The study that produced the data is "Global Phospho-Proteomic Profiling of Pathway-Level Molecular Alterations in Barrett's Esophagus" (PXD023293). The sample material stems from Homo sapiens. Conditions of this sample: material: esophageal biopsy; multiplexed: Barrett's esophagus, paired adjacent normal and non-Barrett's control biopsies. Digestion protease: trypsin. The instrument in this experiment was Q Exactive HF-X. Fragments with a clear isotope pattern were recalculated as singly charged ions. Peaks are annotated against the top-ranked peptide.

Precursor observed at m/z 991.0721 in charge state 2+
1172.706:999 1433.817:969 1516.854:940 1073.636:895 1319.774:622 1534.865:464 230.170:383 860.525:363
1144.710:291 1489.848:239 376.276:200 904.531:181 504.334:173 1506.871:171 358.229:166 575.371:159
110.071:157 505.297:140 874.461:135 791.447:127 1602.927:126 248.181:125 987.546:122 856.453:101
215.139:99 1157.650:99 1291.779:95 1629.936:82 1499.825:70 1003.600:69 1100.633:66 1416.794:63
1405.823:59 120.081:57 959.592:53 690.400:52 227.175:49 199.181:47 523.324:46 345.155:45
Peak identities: 860.525 is b4 | 959.592 is b5 | 1073.636 is b6 | 1172.706 is b7 | 1319.774 is b8 | 1433.817 is b9 | 1534.865 is b10 | 1416.794 is b9-NH3 | 1516.854 is b10-H2O | 1629.936 is b11-H2O | 1144.710 is a7 | 1291.779 is a8 | 1405.823 is a9 | 1506.871 is a10 | 199.181 is int(IL-CO) | 215.139 is int(TI) | 227.175 is int(IL) | 120.081 is Imm-F | 230.170 is intact tag
Top hit: [+229.1629]-K[+229.1629]GTDVNVFNTILTT
Confidence: very strong
Mods: a TMT 6/10/11-plex tag on the N-terminus and a TMT 6/10/11-plex tag on K1
Chemical formula: C83[13C]8H151N19[15N]2O27
Calculated mass: 1980.1297 Da
Precursor error: -0.0 ppm
Share of listed intensity explained: 72%
Backbone bonds with an ion: 7 of 13
Cleavage: one end was not made by the enzyme
Order not shown by the fragments: K1-D4, I11-T14